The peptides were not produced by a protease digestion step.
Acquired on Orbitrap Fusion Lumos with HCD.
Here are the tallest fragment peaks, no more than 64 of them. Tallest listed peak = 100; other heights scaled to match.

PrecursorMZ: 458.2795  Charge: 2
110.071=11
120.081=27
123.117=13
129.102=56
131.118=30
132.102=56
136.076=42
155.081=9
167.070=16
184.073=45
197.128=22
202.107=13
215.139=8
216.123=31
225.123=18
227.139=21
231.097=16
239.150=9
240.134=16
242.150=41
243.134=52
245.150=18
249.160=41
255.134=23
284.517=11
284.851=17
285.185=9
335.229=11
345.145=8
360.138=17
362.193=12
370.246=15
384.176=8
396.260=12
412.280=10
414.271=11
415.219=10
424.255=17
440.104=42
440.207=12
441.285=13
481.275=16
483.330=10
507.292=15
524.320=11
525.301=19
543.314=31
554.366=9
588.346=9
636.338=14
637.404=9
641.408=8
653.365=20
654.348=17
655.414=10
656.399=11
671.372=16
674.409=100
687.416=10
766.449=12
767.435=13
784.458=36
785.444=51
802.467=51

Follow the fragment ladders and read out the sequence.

The precursor has m/z 458.2795 and charge 2+, which gives a neutral mass of 914.544 Da.

The y ions, taken from the C-terminus, build up from water plus a proton (19.018):
y1 132.102: +113.084 = L/I
y3 362.193: +230.091 = a gap (could be E + T, or M + V, in either order)
y? 674.409: +312.216 = possibly R + R
y? 802.467: +128.058 = Q
Interval from the last y ion to the full peptide (MH+): 113.08 = L/I

b-ion series, N-terminus onward, starting at 1.007 (a proton):
b2 242.150: +241.143 = a gap (could be L/I + Q, in either order)
b3 370.246: +128.096 = K
b4 483.330: +113.084 = L/I
b5 554.366: +71.036 = A
b6 655.414: +101.048 = T
b7 784.458: +129.044 = E
How far from the last b ion to MH+ minus water? 113.08 = L/I

It matches IQKLATEL, which is 914.544 Da by calculation. Caveat: nothing in these steps tells L from I.

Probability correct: 99%
What each peak is: 674.41 (y6); 132.10 (y1); 243.13 (y2-H2O); 785.44 (y7-NH3); 802.47 (y7); 242.15 (b2); 784.46 (b7); 225.12 (b2-NH3); 370.25 (b3); 441.29 (int(QKLA)); 767.44 (b7-NH3); 362.19 (y3); 766.45 (b7-H2O); 414.27 (int(KLAT)); 656.40 (y6-H2O); 483.33 (b4); 655.41 (b6); 415.22 (y4-H2O); 637.40 (b6-H2O); 554.37 (b5)